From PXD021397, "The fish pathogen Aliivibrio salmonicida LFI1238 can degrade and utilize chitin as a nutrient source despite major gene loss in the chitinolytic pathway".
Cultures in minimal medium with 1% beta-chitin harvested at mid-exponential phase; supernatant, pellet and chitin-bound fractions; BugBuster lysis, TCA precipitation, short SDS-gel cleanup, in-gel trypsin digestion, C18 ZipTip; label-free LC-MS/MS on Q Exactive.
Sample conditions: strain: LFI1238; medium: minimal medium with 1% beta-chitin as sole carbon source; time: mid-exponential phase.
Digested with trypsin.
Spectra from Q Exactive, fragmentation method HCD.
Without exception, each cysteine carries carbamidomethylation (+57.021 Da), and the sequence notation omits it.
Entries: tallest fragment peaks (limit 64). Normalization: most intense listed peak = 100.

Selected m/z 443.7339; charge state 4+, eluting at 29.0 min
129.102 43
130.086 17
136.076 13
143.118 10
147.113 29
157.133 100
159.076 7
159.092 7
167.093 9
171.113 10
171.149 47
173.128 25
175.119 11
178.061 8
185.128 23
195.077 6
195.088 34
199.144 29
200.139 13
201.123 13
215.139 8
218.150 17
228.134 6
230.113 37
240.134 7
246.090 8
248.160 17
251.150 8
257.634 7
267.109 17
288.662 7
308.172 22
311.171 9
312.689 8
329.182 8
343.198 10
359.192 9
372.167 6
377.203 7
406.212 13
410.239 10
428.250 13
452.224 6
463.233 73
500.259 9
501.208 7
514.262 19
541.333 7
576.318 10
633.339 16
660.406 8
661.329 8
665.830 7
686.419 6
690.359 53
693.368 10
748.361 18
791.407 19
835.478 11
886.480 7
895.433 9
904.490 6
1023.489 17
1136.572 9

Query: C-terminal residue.
K, that is, lysine.

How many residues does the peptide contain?
Number of residues: 17.

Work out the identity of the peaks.
* 147.113 = y_1
* 248.160 = y_2
* 377.203 = y_3
* 514.262 = y_4
* 257.634 = y_4++
* 661.329 = y_5
* 748.361 = y_6
* 895.433 = y_7
* 1023.489 = y_9
* 1136.572 = y_10
* 665.830 = y_12++
* 185.128 = b_2
* 329.182 = b_4
* 129.102 = y_1-H2O
* 130.086 = y_1-NH3
* 359.192 = y_3-H2O
* 311.171 = b_4-H2O
* 157.133 = a_2
* 308.172 = int. IGH
* 372.167 = int. SFH
* 501.208 = int. SFHE

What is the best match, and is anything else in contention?
ALGSIGHLGAFSFHETK (prob. 0.99)

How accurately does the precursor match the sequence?
The expected m/z is 443.7336, making the error +0.7 ppm.

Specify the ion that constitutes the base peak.
Identity of m/z 157.133: a_2 - the first 2 residues (AL), charge 1+, minus CO.